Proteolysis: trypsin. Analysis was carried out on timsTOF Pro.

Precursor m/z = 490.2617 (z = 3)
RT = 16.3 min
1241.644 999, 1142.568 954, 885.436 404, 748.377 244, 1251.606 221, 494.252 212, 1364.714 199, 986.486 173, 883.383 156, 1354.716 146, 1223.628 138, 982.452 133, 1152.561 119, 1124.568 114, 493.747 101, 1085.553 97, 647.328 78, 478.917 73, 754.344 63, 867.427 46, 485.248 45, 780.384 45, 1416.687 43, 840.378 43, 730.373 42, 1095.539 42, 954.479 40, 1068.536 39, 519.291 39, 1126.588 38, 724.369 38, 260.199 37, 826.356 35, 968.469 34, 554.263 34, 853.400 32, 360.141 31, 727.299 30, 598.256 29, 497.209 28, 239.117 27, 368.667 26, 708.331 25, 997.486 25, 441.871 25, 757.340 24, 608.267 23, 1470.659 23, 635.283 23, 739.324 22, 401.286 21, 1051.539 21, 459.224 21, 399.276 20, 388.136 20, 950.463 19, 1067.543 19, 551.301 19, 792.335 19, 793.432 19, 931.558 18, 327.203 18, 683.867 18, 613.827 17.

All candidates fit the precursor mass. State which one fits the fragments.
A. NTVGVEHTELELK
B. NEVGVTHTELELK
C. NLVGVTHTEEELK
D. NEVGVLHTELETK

Candidate C, NLVGVTHTEEELK. Matched fragment ions of the b and y series: 2 for A, 3 for B, 11 for C and 2 for D.

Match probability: 0.99
Peak assignments:
mz,ion
239.117,internal TH
260.199,y_2
327.203,b_3
360.141,internal TEE
388.136,internal EEE
493.747,y_8++
647.328,y_5
730.373,y_6-H2O
748.377,y_6
867.427,y_7-H2O
885.436,y_7
968.469,y_8-H2O
986.486,y_8
1067.543,y_9-H2O
1068.536,y_9-NH3
1085.553,y_9
1124.568,y_10-H2O
1142.568,y_10
1223.628,y_11-H2O
1241.644,y_11
1354.716,y_12